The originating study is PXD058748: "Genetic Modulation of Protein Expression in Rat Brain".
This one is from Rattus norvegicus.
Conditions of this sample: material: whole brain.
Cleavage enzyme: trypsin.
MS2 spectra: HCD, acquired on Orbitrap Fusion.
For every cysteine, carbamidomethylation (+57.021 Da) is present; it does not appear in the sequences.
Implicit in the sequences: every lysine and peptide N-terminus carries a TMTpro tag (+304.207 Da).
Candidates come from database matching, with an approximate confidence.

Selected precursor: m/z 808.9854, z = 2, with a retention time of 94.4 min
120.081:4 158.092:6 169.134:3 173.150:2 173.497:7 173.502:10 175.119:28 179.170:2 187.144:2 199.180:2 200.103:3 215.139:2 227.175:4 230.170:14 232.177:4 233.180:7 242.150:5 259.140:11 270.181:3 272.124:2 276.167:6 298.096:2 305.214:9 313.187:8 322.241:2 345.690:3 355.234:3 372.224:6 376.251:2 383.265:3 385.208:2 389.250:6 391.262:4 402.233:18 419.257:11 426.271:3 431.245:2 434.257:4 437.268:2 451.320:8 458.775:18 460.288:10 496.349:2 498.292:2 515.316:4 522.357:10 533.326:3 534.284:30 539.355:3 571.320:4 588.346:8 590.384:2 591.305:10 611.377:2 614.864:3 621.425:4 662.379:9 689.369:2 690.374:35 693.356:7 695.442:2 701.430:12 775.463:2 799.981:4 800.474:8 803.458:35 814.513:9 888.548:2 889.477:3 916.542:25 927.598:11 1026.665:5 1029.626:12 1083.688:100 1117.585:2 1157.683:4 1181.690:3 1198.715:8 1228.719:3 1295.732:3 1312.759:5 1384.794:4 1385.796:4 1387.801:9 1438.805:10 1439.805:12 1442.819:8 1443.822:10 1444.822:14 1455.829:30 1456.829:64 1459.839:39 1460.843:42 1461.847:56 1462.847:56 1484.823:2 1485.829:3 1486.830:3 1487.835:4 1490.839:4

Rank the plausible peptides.
NDGVLLLQALTR - very high

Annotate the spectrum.
158.09 is y1-NH3; 175.12 is y1; 187.14 is int(LT-CO); 199.18 is int(LL-CO); 200.10 is int(QA); 215.14 is int(LT); 227.18 is int(LL); 242.15 is int(LQ); 259.14 is y2-NH3; 270.18 is int(GVL); 272.12 is int(DGV); 276.17 is y2; 305.21 is cleaved tag; 313.19 is int(LQA); 355.23 is int(LLQ); 372.22 is y3-NH3; 383.27 is int(GVLL); 385.21 is int(DGVL); 389.25 is y3; 391.26 is a1; 419.26 is b1; 426.27 is int(LLQA); 460.29 is y4; 534.28 is b2; 571.32 is y5-NH3; 588.35 is y5; 591.31 is b3; 662.38 is a4; 690.37 is b4; 701.43 is y6; 775.46 is a5; 799.98 is parent-H2O++; 800.47 is parent-NH3++; 803.46 is b5; 814.51 is y7; 888.55 is a6; 916.54 is b6; 927.60 is y8; 1026.67 is y9; 1029.63 is b7; 1083.69 is y10; 1157.68 is b8; 1181.69 is y11-NH3; 1198.72 is y11; 1228.72 is b9